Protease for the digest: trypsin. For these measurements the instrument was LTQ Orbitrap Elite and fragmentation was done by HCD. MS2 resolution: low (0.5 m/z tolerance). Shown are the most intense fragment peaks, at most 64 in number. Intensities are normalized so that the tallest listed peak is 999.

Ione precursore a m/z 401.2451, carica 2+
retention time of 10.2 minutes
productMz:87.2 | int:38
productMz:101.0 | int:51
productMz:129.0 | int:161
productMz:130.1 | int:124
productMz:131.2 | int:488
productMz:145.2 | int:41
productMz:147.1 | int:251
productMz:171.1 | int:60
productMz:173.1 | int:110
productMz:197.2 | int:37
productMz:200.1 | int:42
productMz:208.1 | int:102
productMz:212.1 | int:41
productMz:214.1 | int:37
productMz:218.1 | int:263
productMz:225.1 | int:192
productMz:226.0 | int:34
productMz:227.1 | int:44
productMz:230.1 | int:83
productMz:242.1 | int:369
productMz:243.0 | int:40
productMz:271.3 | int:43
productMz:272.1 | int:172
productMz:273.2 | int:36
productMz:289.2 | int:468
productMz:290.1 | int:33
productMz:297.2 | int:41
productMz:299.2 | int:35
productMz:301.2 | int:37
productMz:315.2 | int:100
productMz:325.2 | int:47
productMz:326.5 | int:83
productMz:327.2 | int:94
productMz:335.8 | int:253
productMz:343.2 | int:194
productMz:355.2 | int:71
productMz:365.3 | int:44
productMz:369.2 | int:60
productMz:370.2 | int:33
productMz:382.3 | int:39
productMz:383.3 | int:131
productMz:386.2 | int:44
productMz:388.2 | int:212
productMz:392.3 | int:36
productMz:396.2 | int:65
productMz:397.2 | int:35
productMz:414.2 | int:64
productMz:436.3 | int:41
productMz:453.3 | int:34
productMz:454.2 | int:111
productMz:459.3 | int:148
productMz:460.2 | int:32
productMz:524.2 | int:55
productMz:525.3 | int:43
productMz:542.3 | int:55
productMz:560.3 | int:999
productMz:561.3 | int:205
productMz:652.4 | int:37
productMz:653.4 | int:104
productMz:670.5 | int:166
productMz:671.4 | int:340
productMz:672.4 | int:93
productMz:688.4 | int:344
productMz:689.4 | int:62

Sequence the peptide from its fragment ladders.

Precursor: m/z 401.2451; charge: 2+; neutral mass: 800.476 Da.

y ions, from the C-terminus, starting at water plus a proton (19.018):
y1 147.1: +128.1 = K/Q
y2 218.1: +71.0 = A
y3 289.2: +71.1 = A
y4 388.2: +99.0 = V
y5 459.3: +71.1 = A
y6 560.3: +101.0 = T
y7 688.4: +128.1 = K/Q
How far from the last y ion to MH+? 113.1 = L/I

b series, N-terminal end first, starting from the mass of a proton (1.007):
b2 242.1: +241.1 = a gap that could be K/Q + L/I
b3 343.2: +101.1 = T
b4 414.2: +71.0 = A

IQTAVAAK matches; calculated mass 800.476 Da. The ladders do not distinguish L from I or K from Q.

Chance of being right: 99%
What each peak is: y1-H2O 129.0; y1 147.1; y2-H2O 200.1; a2 214.1; y2 218.1; b2-NH3 225.1; y5^2 230.1; b2 242.1; y3-NH3 272.1; y3 289.2; a3 315.2; b3-H2O 325.2; y7-H2O^2 335.8; b3 343.2; y4 388.2; b4-H2O 396.2; b4 414.2; y5 459.3; y5 13C 460.2; y6-H2O 542.3; y6 560.3; y6 13C 561.3; y7 688.4; y7 13C 689.4